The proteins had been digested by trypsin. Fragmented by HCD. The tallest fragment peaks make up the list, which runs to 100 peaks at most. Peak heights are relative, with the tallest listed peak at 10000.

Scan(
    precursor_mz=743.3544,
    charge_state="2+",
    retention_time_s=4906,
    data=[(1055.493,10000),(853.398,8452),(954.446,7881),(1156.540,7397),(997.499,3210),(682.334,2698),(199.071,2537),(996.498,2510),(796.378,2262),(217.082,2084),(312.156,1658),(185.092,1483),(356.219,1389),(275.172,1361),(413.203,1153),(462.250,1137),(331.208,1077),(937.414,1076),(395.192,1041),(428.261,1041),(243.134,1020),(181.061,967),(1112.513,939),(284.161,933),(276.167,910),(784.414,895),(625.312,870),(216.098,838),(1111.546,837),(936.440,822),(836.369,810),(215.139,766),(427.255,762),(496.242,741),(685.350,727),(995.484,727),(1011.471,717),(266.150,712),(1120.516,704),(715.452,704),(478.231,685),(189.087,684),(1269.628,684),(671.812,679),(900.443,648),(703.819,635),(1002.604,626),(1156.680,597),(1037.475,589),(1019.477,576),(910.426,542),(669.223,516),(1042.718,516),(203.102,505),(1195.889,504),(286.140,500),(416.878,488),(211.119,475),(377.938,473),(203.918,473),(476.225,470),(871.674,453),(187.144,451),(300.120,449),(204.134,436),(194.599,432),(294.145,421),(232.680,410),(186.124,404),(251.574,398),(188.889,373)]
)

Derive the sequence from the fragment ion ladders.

The neutral mass is 1484.694 Da for the 2+ precursor at m/z 743.3544.

y series, C-terminal end first, starting from the mass of water plus a proton (19.018):
y(n) 331.208: +312.190 = a gap consistent with R + R
y(n) 462.250: +131.042 = M
y(n) 625.312: +163.062 = Y
y(n) 682.334: +57.022 = G
y(n) 796.378: +114.044 = N
y(n) 853.398: +57.020 = G
y(n) 954.446: +101.048 = T
y(n) 1055.493: +101.047 = T
y(n) 1156.540: +101.047 = T
y(n) 1269.628: +113.088 = L/I
Mass difference, last y ion to MH+: 216.07 = a gap consistent with C + L/I, or D + T, or E + S

Partial sequence: [gap 216.07]LTTTGNGYM[gap 312.190]. Read L as L or I.

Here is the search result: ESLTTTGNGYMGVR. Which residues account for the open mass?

ES accounts for the 216.07 gap (calc. 216.075).
GVR accounts for the 312.190 gap (calc. 312.191).
Its calculated mass is 1484.693 Da, and the precursor gives 1484.694.

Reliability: near certain
Annotated peaks: 331.21 y3, 462.25 y4, 625.31 y5, 682.33 y6, 796.38 y7, 853.40 y8, 954.45 y9, 1055.49 y10, 1156.54 y11, 1269.63 y12, 217.08 b2, 836.37 y8-NH3, 936.44 y9-H2O, 937.41 y9-NH3, 1037.48 y10-H2O, 199.07 b2-H2O, 312.16 b3-H2O, 413.20 b4-H2O, 189.09 a2, 185.09 internal TT-H2O, 187.14 internal LT-CO, 203.10 internal TT, 215.14 internal LT